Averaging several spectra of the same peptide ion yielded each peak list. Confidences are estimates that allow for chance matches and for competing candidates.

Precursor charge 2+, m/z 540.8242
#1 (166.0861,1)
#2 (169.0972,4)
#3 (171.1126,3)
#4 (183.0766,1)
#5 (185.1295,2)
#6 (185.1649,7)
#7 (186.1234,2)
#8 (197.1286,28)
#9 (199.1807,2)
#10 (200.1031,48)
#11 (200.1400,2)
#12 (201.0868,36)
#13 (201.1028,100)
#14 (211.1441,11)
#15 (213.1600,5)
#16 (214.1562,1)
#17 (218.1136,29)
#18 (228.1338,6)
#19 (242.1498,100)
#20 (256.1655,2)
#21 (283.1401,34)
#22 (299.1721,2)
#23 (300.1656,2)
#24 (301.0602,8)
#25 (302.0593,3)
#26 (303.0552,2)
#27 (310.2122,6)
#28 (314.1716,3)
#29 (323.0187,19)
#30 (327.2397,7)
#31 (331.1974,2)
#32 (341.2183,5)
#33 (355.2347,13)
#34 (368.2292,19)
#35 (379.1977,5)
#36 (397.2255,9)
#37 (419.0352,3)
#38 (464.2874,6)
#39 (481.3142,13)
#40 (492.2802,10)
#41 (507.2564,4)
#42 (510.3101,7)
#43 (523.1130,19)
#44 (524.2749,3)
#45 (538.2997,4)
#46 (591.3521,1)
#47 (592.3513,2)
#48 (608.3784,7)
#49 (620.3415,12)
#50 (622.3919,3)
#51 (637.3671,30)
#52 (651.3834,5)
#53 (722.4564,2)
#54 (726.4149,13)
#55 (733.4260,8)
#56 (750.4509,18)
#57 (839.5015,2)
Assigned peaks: [(218.1136, "y2 +QA"), (331.1974, "y3 +I"), (726.4149, "y7"), (839.5015, "y8 +L"), (242.1498, "b3 +AAV"), (355.2347, "b4 +L"), (637.3671, "b7 +PAN"), (750.4509, "b8 +L"), (200.1031, "y2-18"), (201.0868, "y2-17"), (314.1716, "y3-17"), (620.3415, "b7-17"), (733.4260, "b8-17"), (214.1562, "a3"), (327.2397, "a4"), (722.4564, "a8"), (283.1401, "PAN internal"), (299.1721, "ANL internal"), (310.2122, "VLP internal"), (341.2183, "NLI internal")]
Best hit: AAVLPANLIQA - confident
PTMs: none
Theoretical neutral mass: 1079.6339 Da
Share of listed intensity explained: 53%
Bond coverage: 5 of 10
Protein match: 6-phosphogluconate dehydrogenase, decarboxylating (gnd, P00350)
Position in protein: 433-443

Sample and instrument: Sample source (organism): Escherichia coli. The technique used to fragment the peptides was HCD.